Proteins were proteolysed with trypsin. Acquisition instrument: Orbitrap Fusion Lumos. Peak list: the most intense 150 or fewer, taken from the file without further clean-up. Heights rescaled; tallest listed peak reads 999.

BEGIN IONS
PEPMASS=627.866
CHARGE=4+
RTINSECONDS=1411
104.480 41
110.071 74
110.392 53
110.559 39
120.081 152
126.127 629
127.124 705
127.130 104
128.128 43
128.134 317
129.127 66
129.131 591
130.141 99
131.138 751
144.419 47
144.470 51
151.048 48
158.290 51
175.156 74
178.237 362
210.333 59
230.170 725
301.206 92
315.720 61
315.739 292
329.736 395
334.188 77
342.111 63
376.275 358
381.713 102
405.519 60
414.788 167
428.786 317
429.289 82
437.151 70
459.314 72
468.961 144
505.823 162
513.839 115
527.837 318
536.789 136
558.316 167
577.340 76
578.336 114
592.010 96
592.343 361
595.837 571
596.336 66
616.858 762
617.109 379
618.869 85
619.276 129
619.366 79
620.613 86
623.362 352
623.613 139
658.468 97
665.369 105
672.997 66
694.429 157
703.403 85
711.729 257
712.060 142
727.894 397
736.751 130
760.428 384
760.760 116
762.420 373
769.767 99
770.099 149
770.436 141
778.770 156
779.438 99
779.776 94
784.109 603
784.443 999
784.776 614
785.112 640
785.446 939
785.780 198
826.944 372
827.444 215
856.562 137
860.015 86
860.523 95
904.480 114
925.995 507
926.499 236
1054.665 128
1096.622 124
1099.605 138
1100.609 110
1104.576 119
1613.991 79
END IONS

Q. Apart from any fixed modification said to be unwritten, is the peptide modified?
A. Yes, list a TMT 6/10/11-plex tag on the N-terminus, a TMT 6/10/11-plex tag on K2 and a TMT 6/10/11-plex tag on K18.

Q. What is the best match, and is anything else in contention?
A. (tmt)-AK(tmt)PTPTPPRPSGTPSSDK(tmt), very strong

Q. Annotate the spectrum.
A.
- reporter, 126.127
- reporter, 127.124
- reporter, 127.130
- reporter, 128.128
- reporter, 128.134
- reporter, 129.127
- reporter, 129.131
- reporter, 130.141
- reporter, 131.138
- whole tag, 230.170
- b1+, 301.206
- b2++, 329.736
- y1+, 376.275
- y5++, 381.713
- b4++, 428.786
- b4++ iso1, 429.289
- b9+++, 468.961
- b6++, 527.837
- y3+, 578.336
- prec-H2O++++, 623.362
- prec-NH3++++, 623.613
- b2+, 658.468
- y4+, 665.369
- b9-NH3++, 694.429
- b17+++, 711.729
- b17+++ iso1, 712.060
- y12++, 727.894
- y17+++, 736.751
- y5+, 762.420
- y14++, 826.944
- y14++ iso1, 827.444
- b4+, 856.562
- y16++, 925.995
- y16++ iso1, 926.499
- b6+, 1054.665
- y9+, 1104.576

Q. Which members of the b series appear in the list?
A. b1, b2, b4, b6, b9 and b17.

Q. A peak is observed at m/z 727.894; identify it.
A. Identity of m/z 727.894: y12++ - the last 12 residues (PPRPSGTPSSDK), charge 2+.

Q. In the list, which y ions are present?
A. y1, y3, y4, y5, y9, y12, y14, y16 and y17.